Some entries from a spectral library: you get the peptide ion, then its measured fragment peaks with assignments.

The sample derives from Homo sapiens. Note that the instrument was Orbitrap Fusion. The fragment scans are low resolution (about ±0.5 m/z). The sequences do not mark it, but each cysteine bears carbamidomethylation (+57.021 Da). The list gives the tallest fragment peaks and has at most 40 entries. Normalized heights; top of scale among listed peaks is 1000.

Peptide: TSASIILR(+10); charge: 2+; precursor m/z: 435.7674
m/z 682.44 (1000) "y6"
m/z 611.41 (953) "y5"
m/z 160.99 (876) "a2"
m/z 185.14 (658) "y1"
m/z 171.05 (643) "b2-H2O"
m/z 411.29 (472) "y3"
m/z 683.42 (396) "y6 M+1"
m/z 769.45 (381) "y7"
m/z 524.35 (348) "y4"
m/z 116.09 (321)
m/z 189.06 (321) "b2"
m/z 612.37 (284) "y5 M+1"
m/z 280.17 (263) "y2-H2O"
m/z 143.06 (249)
m/z 131.04 (242)
m/z 242.08 (216) "b3-H2O"
m/z 183.12 (205)
m/z 254.14 (155)
m/z 110.09 (154)
m/z 159.04 (153)
m/z 298.13 (142) "y2"
m/z 770.38 (137) "y7 M+1"
m/z 393.20 (130) "y3-H2O"
m/z 129.11 (111)
m/z 167.06 (111) "y1-H2O"
m/z 751.34 (108)
m/z 664.42 (103) "y6-H2O"
m/z 385.27 (103) "y7²⁺"
m/z 227.17 (102)
m/z 201.08 (100)
m/z 199.13 (96)
m/z 98.04 (94)
m/z 525.36 (91) "y4 M+1"
m/z 173.06 (91)
m/z 272.10 (90)
m/z 314.21 (86)
m/z 593.25 (84)
m/z 130.08 (83)
m/z 127.06 (79)
m/z 412.34 (76) "y3 M+1"
Conf.: 0.99

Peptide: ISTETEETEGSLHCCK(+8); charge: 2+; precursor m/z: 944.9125
m/z 869.42 (1000) "y7"
m/z 1099.44 (882) "y9"
m/z 612.12 (865) "y4"
m/z 1228.47 (730) "y10"
m/z 998.42 (683) "y8"
m/z 475.19 (676) "y3"
m/z 1458.61 (639) "y12"
m/z 1357.62 (632) "y11"
m/z 895.57 (571)
m/z 927.49 (531)
m/z 815.27 (505)
m/z 926.52 (490)
m/z 284.18 (457) "b3-H2O"
m/z 740.66 (408)
m/z 729.87 (405) "y12²⁺"
m/z 1210.56 (396)
m/z 870.44 (366) "y7 M+1"
m/z 1459.52 (351) "y12 M+1"
m/z 908.52 (351)
m/z 1057.59 (342)
m/z 936.06 (339) "p-H2O²⁺"
m/z 155.04 (337) "y1"
m/z 905.42 (330)
m/z 231.11 (324)
m/z 888.56 (302) "y15²⁺"
m/z 1358.59 (298) "y11 M+1"
m/z 924.86 (292)
m/z 835.72 (290)
m/z 812.43 (283) "y6"
m/z 814.43 (282)
m/z 879.54 (281) "y15-H2O²⁺"
m/z 1558.57 (266)
m/z 1100.42 (251) "y9 M+1"
m/z 724.17 (250)
m/z 185.16 (245)
m/z 514.26 (239) "b5-H2O"
m/z 903.04 (237)
m/z 1075.62 (236)
m/z 900.13 (230)
m/z 962.35 (229)
Conf.: 0.99

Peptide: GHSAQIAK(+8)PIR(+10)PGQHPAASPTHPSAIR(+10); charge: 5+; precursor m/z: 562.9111
m/z 553.39 (1000) "y5"
m/z 195.16 (392) "b2"
m/z 173.14 (366)
m/z 277.27 (333) "y5²⁺"
m/z 554.41 (323) "y5 M+1"
m/z 608.10 (286) "y12²⁺"
m/z 924.44 (275)
m/z 670.77 (208) "y19³⁺"
m/z 167.06 (204) "a2 or y1-H2O"
m/z 456.32 (198) "y4"
m/z 444.99 (190) "y8²⁺ or b13³⁺"
m/z 888.49 (181) "y8"
m/z 405.68 (154)
m/z 178.10 (147)
m/z 665.15 (135)
m/z 185.16 (134) "y1"
m/z 559.33 (133)
m/z 796.44 (119)
m/z 768.45 (118)
m/z 701.99 (116)
m/z 282.11 (112) "b3"
m/z 481.24 (112) "b5"
m/z 925.44 (107)
m/z 345.72 (102) "y6²⁺"
m/z 201.13 (102)
m/z 655.11 (100)
m/z 1005.72 (98) "y19²⁺"
m/z 740.04 (98)
m/z 785.06 (95)
m/z 889.47 (95) "y8 M+1"
m/z 798.76 (94)
m/z 671.39 (94)
m/z 975.50 (92) "y9"
m/z 488.43 (91)
m/z 659.38 (90)
m/z 630.21 (89)
m/z 690.41 (89) "y6"
m/z 535.35 (88) "y5-H2O"
m/z 555.46 (86)
m/z 287.15 (86)
Conf.: 0.99